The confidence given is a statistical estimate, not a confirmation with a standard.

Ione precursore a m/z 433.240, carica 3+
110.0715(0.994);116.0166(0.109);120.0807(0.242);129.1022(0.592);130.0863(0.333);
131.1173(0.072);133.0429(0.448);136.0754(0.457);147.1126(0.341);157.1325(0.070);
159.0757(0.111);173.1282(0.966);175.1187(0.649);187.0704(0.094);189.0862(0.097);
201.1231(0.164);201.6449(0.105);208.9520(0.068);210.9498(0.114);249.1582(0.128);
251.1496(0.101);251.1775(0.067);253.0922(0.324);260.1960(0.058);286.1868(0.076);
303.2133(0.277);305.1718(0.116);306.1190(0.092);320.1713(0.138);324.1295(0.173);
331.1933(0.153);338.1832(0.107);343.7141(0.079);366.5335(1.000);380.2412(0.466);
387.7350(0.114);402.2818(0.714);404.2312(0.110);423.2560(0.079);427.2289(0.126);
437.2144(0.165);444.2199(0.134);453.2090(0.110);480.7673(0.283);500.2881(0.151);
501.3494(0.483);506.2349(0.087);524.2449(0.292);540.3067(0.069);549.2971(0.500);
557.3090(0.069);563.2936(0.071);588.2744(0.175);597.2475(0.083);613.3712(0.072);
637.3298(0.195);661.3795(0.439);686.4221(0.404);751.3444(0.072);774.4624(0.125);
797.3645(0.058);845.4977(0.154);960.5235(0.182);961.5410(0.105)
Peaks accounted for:
- y1 +R, 175.1187
- y2 +K, 303.2133
- y3 +V, 402.2818
- y3^2, 201.6449
- y4 +V, 501.3494
- y4^2, 251.1775
- y5 +C(+57.02), 661.3795
- y5^2, 331.1933
- y6 +L, 774.4624
- y6^2, 387.7350
- y7 +A, 845.4977
- y7^2, 423.2560
- y8 +D, 960.5235
- y8^2, 480.7673
- y9^2 +H, 549.2971
- y9^3, 366.5335
- y10^3 +L, 404.2312
- b2 +SL, 201.1231
- b3 +H, 338.1832
- b4 +D, 453.2090
- b5 +A, 524.2449
- b6 +L, 637.3298
- b7 +C(+57.02), 797.3645
- y2-NH3, 286.1868
- b3-H2O, 320.1713
- b5-H2O, 506.2349
- a2, 173.1282
- internal-DA-CO, 159.0757
- internal-DA, 187.0704
- internal-LH, 251.1496
- internal-HD, 253.0922
- internal-HDA, 324.1295
- internal-LHDA, 437.2144
- imm(H), 110.0715
- imm(C(cam)), 133.0429
Top candidate: SLHDALC(+57.02)VVKR 99%
Formula: C55H96N18O16S
Theoretical neutral mass: 1296.6972 Da
Matched intensity: 67%
Backbone bonds with an ion: 10 of 10
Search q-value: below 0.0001
Neutral mass: 1296.698 Da
Order not shown by the fragments: none

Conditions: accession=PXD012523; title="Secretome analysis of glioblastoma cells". The sample was taken from Homo sapiens. Digestion protease: trypsin. Spectra from Q Exactive, fragmentation method HCD.